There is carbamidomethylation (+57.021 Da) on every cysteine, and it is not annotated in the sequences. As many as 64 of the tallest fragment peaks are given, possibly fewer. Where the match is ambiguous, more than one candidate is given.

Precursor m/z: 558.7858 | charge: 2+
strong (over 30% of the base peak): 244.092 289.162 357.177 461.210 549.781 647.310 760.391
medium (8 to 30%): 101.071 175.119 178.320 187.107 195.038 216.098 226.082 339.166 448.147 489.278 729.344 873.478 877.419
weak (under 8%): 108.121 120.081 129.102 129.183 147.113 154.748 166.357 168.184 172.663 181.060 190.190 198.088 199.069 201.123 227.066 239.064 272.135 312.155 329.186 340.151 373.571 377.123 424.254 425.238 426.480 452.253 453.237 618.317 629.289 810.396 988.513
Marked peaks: 175.119 is y1, 289.162 is y2, 461.210 is y4, 647.310 is y6, 760.391 is y7, 873.478 is y8, 988.513 is y9, 244.092 is b2, 357.177 is b3, 272.135 is y2-NH3, 226.082 is b2-H2O, 227.066 is b2-NH3, 339.166 is b3-H2O, 340.151 is b3-NH3, 452.253 is b4-H2O, 453.237 is b4-NH3, 810.396 is b8-H2O, 101.071 is a1, 216.098 is a2, 549.781 is prec-H2O 2+, 187.107 is int(SV), 201.123 is int(LS)
Proposed peptides:
- QDLLSVGDNR 99%
PTMs: none | Precursor error: -0.0 ppm | Explained intensity: 74% | Bonds covered: 7 of 9 | Protein match: SWI/SNF-related matrix-associated actin-dependent regulator of chromatin subfamily A member 5 (XELAEV_18000122mg, A0AA97PYP6) | Order not fixed by the main ion series: S5-V6, G7-D8

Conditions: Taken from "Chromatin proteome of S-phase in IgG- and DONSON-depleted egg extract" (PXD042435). Organism of origin: Xenopus laevis. Sample details: material: egg extract replicating chromatin; fraction: band 05. Protein digestion was performed with trypsin. Run on Orbitrap Fusion Lumos.